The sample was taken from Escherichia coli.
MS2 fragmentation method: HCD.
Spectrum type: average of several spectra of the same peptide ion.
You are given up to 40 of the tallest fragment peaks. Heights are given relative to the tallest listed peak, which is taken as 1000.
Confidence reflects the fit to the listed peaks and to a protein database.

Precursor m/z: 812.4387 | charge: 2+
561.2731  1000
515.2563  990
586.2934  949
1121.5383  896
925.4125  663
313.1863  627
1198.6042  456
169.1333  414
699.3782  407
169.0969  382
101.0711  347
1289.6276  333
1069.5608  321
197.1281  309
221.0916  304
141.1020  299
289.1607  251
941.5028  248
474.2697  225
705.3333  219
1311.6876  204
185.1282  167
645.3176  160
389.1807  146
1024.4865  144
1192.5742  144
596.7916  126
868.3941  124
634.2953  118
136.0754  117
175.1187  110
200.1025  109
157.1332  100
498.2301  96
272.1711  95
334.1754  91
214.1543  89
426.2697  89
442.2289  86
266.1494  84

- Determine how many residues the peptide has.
  A total of 14 residues.

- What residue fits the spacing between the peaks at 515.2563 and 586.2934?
  Subtraction gives 71.0371, which matches the residue mass of alanine (A) (71.0371).

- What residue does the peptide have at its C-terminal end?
  Arginine [R].

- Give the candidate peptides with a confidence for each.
  LAQIEQELIAPENR
Conf.: 0.99
Alternative assignments: none

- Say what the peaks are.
  Imm-Q = 101.0711; int. AP-28 = 141.1020; a2 = 157.1332; int. AP = 169.0969; y1 = 175.1187; b2 = 185.1282; int. AQ = 200.1025; y2 = 289.1607; b3 = 313.1863; b4 = 426.2697; int. AQIE = 442.2289; y4-17 = 498.2301; y4 = 515.2563; y5 = 586.2934; y6 = 699.3782; y8 = 941.5028; y9 = 1069.5608; y10 = 1198.6042; y11 = 1311.6876

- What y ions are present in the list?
  y1, y2, y4, y5, y6, y8, y9, y10 and y11.